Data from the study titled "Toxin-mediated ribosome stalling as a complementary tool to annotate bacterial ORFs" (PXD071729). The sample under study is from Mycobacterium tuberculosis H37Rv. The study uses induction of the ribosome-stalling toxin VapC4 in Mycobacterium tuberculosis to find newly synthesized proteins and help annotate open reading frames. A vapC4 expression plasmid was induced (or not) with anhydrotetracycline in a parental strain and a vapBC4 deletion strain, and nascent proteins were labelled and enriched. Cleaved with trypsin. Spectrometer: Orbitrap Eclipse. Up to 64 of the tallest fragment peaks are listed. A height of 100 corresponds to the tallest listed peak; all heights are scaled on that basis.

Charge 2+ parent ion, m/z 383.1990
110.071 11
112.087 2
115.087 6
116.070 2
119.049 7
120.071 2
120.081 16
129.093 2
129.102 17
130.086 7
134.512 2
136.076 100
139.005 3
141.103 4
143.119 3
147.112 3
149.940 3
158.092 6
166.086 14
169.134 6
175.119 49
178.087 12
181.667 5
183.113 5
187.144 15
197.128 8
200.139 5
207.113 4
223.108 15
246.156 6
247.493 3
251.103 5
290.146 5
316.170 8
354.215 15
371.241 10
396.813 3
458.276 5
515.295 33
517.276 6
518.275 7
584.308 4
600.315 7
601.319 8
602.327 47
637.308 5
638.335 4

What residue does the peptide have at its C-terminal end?
Arginine, written R.

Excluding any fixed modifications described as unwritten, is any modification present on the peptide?
No modifications to list.

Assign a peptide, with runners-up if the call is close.
1. YSGSPVR, 99%

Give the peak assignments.
112.087: imm(R-NH3)
136.076: imm(Y)
158.092: y1-NH3
169.134: internal-PV-CO
175.119: y1
197.128: internal-PV
223.108: a2
251.103: b2
354.215: y3-NH3
371.241: y3
458.276: y4
515.295: y5
602.327: y6

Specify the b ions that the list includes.
b2.

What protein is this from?
Conserved protein (Rv1754c, O06790), residues 309 to 315.

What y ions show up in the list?
y1, y3, y4, y5 and y6.